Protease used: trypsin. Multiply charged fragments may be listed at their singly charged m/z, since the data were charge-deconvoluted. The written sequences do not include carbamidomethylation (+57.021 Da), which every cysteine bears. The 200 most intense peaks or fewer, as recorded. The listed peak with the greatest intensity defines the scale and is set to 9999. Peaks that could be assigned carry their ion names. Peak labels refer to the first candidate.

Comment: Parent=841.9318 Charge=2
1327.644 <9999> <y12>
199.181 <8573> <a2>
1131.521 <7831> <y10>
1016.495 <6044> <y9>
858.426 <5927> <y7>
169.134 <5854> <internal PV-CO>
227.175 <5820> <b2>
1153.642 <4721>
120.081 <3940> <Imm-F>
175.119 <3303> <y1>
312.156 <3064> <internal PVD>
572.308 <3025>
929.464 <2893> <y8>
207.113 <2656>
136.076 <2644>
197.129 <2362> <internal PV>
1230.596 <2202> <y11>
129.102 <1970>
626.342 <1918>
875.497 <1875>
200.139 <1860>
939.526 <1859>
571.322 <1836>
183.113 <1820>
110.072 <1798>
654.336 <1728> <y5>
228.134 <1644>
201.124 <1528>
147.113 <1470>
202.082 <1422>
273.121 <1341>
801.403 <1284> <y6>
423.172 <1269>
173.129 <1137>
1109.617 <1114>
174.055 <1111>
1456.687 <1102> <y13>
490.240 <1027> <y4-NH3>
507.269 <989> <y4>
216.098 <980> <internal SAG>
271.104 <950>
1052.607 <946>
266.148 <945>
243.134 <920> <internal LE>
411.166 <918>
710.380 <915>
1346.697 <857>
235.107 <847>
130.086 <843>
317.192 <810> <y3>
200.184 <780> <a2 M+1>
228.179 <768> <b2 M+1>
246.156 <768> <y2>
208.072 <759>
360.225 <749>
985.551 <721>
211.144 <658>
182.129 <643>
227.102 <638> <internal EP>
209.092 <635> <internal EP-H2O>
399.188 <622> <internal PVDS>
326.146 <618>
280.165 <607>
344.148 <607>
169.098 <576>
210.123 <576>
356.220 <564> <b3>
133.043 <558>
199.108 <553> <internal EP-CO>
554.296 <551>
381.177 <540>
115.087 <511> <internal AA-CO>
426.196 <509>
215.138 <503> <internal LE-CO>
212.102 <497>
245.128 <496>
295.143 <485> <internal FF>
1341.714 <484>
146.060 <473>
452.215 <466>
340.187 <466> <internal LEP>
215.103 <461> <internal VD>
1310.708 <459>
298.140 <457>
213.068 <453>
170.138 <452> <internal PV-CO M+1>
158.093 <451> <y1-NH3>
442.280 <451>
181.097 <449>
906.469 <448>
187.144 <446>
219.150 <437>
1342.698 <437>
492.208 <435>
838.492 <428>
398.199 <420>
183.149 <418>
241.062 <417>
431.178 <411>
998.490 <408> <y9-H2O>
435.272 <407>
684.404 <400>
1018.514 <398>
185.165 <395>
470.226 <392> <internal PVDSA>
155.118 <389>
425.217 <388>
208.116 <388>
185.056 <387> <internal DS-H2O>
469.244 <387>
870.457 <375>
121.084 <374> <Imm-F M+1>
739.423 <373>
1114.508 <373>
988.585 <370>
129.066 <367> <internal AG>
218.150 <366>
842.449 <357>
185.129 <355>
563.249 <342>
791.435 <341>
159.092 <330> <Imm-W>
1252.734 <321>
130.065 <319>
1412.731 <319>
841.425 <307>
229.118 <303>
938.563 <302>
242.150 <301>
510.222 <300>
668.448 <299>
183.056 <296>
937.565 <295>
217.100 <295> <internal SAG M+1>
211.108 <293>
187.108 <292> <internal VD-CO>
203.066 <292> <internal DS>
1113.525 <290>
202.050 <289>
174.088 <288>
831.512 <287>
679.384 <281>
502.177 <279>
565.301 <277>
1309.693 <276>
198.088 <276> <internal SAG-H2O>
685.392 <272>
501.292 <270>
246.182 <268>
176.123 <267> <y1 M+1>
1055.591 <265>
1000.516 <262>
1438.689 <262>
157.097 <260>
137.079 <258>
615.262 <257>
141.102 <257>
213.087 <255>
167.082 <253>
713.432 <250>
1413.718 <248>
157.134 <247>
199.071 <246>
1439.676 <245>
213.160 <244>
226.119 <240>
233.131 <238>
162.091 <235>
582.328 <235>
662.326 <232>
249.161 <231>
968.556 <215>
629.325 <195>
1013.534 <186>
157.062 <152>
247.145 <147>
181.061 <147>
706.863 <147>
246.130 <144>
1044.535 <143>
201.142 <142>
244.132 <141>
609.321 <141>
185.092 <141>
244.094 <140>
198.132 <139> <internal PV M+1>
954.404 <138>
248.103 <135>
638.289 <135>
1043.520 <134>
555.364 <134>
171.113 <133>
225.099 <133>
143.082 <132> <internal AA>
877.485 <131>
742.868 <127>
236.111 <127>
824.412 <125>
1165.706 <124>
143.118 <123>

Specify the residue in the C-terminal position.
Arginine [R].

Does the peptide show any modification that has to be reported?
Yes, the peptide is modified: oxidation to kynurenine on W12.

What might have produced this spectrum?
1. LLEPVDSAGFFW(kyn)AAR (confidence 90%)

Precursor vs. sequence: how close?
Taking 841.9305 as the calculated m/z, the error equals +1.6 ppm.